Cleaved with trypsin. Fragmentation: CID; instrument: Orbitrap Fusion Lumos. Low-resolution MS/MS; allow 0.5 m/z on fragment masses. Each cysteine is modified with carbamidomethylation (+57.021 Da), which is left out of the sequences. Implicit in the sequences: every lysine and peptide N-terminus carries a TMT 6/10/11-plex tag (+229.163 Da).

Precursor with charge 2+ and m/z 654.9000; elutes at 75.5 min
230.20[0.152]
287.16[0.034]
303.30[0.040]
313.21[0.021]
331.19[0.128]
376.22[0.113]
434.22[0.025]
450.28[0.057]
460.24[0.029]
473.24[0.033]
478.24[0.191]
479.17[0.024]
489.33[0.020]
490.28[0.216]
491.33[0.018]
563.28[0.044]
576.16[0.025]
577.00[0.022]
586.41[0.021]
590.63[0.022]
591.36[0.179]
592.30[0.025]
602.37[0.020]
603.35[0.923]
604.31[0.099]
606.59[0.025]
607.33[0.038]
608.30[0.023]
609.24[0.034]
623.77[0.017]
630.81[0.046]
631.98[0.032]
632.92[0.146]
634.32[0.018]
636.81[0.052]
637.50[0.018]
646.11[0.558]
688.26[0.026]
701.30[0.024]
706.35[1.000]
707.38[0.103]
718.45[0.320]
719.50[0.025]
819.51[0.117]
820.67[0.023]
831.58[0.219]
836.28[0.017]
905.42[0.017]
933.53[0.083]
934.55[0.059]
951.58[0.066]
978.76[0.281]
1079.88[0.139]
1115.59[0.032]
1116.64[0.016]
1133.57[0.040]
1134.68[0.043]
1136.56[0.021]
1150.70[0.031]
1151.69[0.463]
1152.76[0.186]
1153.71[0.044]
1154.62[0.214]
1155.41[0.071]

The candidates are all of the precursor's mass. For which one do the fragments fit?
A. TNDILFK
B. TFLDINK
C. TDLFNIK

Choice B, TFLDINK. Matched b and y ions stand at 6 for A, 13 for B and 8 for C.

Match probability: 99%
Interpreted peaks: a1 = 303.30 | b1 = 331.19 | y1 = 376.22 | a2 = 450.28 | b2-H2O = 460.24 | y2-NH3 = 473.24 | b2 = 478.24 | b2 13C = 479.17 | y2 = 490.28 | y2 13C = 491.33 | a3 = 563.28 | y3-NH3 = 586.41 | b3 = 591.36 | b3 13C = 592.30 | y3 = 603.35 | y3 13C = 604.31 | p-H2O^2 = 646.11 | y4-NH3 = 701.30 | b4 = 706.35 | b4 13C = 707.38 | y4 = 718.45 | y4 13C = 719.50 | b5 = 819.51 | b5 13C = 820.67 | y5 = 831.58 | b6 = 933.53 | b6 13C = 934.55 | y6 = 978.76